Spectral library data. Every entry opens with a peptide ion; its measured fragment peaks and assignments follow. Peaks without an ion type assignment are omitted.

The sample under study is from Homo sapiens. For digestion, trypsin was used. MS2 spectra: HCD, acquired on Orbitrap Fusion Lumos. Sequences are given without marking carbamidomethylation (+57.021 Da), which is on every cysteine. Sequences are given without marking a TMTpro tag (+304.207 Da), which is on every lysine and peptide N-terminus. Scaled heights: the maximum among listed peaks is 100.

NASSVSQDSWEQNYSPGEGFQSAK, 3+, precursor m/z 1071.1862
136.0758   5.1 imm. Y, 159.0916   28.6 imm. W, 278.1135   7.6 internal NY, 284.1239   14.7 internal PGE, 305.2146   6.0 tag ion,
316.1291   6.3 internal WE, 331.1248   6.3 internal SQD, 341.1455   10.1 internal PGEG, 406.1721   7.5 internal QNY, 419.2576   16.3 b1,
451.3204   42.8 y1, 488.2136   5.5 internal PGEGF, 490.2946   20.0 b2, 522.3573   31.3 y2, 577.3273   20.1 b3,
603.8252   5.9 y9-H2O++, 609.3898   55.6 y3, 612.8311   56.9 y9++, 616.2726   8.6 internal PGEGFQ, 646.3480   9.6 b4-H2O,
656.3472   10.5 y10++, 664.3593   24.3 b4, 720.4228   12.3 y4-NH3, 735.4328   9.7 a5, 737.4481   29.7 y4,
745.4161   14.5 b5-H2O, 763.4274   61.0 b5, 832.4498   6.4 b6-H2O, 850.4593   23.7 b6, 884.5164   10.2 y5,
941.5369   36.7 y6, 960.5077   8.4 b7-H2O, 978.5173   17.9 b7, 1093.5438   44.4 b8, 1127.5997   15.2 y8,
1162.5653   22.4 b9-H2O, 1180.5759   38.1 b9, 1224.6548   100.0 y9, 1293.6771   5.1 y10-H2O, 1311.6869   39.2 y10,
1338.6582   11.4 a10, 1348.6469   10.5 b10-H2O, 1366.6532   18.0 b10, 1495.6990   23.8 b11, 1623.7584   8.5 b12,
1737.8007   7.3 b13, 1738.7993   8.6 b13 isotope
Reliability: 99%

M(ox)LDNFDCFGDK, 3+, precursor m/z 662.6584
120.0809   82.8 imm. F, 305.2143   23.5 tag ion, 451.3202   72.2 y1, 452.2500   47.2 b1, 565.3347   25.5 b2,
566.3471   33.5 y2, 616.3621   10.4 b3-CH4SO, 623.3684   100.0 y3, 680.3614   22.8 b3, 730.4053   15.1 b4-CH4SO,
770.4370   35.6 y4, 794.4037   51.1 b4, 913.4733   8.2 a5, 930.4672   10.3 y5, 941.4723   9.0 b5,
992.4996   20.6 b6-CH4SO, 1045.4950   9.8 y6, 1056.4990   27.7 b6, 1216.5292   6.8 b7
Reliability: 99%

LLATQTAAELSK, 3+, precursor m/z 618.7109
143.0817   2.7 internal AA, 155.0817   2.8 internal AT-H2O, 173.0922   6.6 internal AT, 201.0870   9.4 internal AE, 212.1030   18.2 internal TQ-H2O,
230.1136   7.5 internal TQ, 244.1294   3.3 internal TAA, 272.1244   3.4 internal AAE, 305.2148   5.0 tag ion, 418.2993   16.5 b1,
451.3208   49.0 y1, 531.3832   28.3 b2, 538.3527   100.0 y2, 602.4203   61.4 b3, 651.4366   41.0 y3,
685.4575   11.9 b4-H2O, 703.4678   38.6 b4, 762.4681   5.5 y4-H2O, 780.4788   22.6 y4, 813.5158   6.2 b5-H2O,
831.5262   19.3 b5, 851.5157   21.0 y5, 914.5633   7.6 b6-H2O, 922.5523   5.5 y6, 932.5735   10.2 b6,
985.6002   4.5 b7-H2O, 1003.6100   7.8 b7, 1023.6006   2.8 y7, 1074.6473   5.6 b8, 1203.6885   5.9 b9
Reliability: 99%

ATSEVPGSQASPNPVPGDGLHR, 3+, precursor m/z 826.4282
155.0815   4.6 internal PG, 169.1335   7.0 internal VP-CO, 175.1189   6.1 y1, 184.1080   3.6 internal PN-CO, 197.1282   2.9 internal VP,
212.1028   19.2 internal PN, 216.0978   2.1 internal SQ, 224.1028   3.4 internal PGS-H2O, 242.1134   5.9 internal PGS, 309.1556   4.7 internal PNP,
370.1721   13.9 internal PGSQ, 376.1959   6.5 y7++, 376.2519   4.3 b1, 408.2243   4.5 internal PNPV, 423.1990   2.6 internal DGLH,
441.2094   7.2 internal PGSQA, 477.2996   4.4 b2, 482.2835   21.4 y4, 528.2414   7.3 internal PGSQAS, 564.3321   4.9 b3,
579.8044   2.7 y11++, 665.3802   2.9 a4, 693.3743   45.8 b4, 734.3595   3.7 y7-NH3, 751.3842   65.5 y7,
764.4471   8.2 a5, 774.4319   3.1 b5-H2O, 792.4427   100.0 b5, 850.4531   3.7 y8, 946.5156   3.4 b7,
947.5059   34.4 y9, 1015.5386   2.4 b8-H2O, 1033.5486   5.4 b8, 1061.5476   5.6 y10, 1062.5490   5.9 y10 isotope,
1141.5804   3.3 y11-NH3, 1158.5997   47.6 y11, 1232.6439   5.3 b10, 1245.6317   10.2 y12, 1301.6653   3.3 b11-H2O,
1316.6686   5.5 y13, 1319.6744   9.8 b11
Reliability: 99%